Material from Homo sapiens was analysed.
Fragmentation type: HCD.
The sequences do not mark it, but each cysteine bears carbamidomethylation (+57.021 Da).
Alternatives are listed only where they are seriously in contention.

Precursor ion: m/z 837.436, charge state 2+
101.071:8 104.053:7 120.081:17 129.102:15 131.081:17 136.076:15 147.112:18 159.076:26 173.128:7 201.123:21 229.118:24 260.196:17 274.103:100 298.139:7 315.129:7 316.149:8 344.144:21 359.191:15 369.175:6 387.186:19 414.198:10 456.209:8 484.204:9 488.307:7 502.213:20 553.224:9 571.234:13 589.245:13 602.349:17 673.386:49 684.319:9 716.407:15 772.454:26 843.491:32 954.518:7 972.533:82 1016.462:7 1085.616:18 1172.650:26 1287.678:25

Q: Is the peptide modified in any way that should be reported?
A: No.

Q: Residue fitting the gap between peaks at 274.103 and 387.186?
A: Peak-to-peak difference 113.083; matches leucine or isoleucine (L/I), residue mass 113.084.

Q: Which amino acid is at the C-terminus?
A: Lysine, i.e. K.

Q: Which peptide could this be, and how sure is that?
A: SADLDSIEAVANEVLK (prob. 0.99)

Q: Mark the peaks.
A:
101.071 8 unknown
104.053 7 unknown
120.081 17 unknown
129.102 15 y1-18
131.081 17 a2
136.076 15 unknown
147.112 18 y1
159.076 26 b2
173.128 7 SI-28 internal
201.123 21 SI internal
229.118 24 DL internal
260.196 17 y2
274.103 100 b3
298.139 7 LDS-18 internal
315.129 7 ANE internal
316.149 8 LDS internal
344.144 21 DLD internal
359.191 15 a4
369.175 6 b4-18
387.186 19 b4
414.198 10 VANE internal
456.209 8 unknown
484.204 9 b5-18
488.307 7 y4
502.213 20 b5
553.224 9 unknown
571.234 13 b6-18
589.245 13 b6
602.349 17 y5
673.386 49 y6
684.319 9 b7-18
716.407 15 unknown
772.454 26 y7
843.491 32 y8
954.518 7 y9-18
972.533 82 y9
1016.462 7 unknown
1085.616 18 y10
1172.650 26 y11
1287.678 25 y12

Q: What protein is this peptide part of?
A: Laminin subunit beta-1 (LAMB1, P07942), residues 1515 to 1530.

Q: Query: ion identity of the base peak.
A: m/z 274.103 represents b3, namely the first 3 residues (SAD), charge 1+.

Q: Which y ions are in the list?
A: y1, y2, y4, y5, y6, y7, y8, y9, y10, y11 and y12.